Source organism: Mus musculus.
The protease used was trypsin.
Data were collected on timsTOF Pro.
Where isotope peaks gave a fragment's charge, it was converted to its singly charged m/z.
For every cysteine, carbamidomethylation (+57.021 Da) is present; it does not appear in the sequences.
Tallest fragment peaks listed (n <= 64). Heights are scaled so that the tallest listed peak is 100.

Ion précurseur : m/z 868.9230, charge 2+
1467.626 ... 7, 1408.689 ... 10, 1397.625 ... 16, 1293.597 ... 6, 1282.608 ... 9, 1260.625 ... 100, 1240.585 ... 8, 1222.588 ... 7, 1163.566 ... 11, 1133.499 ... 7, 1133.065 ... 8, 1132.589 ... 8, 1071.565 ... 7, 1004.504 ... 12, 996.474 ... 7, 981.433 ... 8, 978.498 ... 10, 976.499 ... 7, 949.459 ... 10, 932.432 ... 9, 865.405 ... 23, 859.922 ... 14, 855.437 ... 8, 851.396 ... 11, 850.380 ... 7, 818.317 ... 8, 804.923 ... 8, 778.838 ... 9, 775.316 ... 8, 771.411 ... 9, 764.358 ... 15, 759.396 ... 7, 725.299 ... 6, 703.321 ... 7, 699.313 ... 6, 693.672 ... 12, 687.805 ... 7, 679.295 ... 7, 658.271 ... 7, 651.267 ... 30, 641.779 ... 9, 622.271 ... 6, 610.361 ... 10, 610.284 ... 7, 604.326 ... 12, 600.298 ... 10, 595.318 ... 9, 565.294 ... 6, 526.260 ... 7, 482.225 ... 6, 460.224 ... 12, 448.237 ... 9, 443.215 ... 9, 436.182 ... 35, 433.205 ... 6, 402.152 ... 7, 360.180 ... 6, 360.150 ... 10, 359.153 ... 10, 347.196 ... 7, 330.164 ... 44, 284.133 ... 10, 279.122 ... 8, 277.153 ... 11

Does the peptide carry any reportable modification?
No, none.

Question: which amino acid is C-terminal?
Lysine, symbol K.

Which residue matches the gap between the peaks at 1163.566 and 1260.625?
Spacing 97.059 -> proline (P), residue mass 97.053.

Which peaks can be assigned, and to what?
1260.625 is y11; 330.164 is b3; 436.182 is y3; 651.267 is y5; 865.405 is y7; 764.358 is y6; 859.922 is precursor-H2O²⁺; 1163.566 is y10; 978.498 is y8; 433.205 is y7²⁺

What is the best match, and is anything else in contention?
- EVTFPANLTISQECK | 0.99

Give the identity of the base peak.
m/z 1260.625 corresponds to y11, i.e. the last 11 residues (PANLTISQECK), charge 1+.

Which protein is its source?
Testis-specific serine/threonine-protein kinase 4 (Tssk4, Q9D411), residues 254 to 268.

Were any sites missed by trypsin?
No.

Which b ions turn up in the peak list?
b3.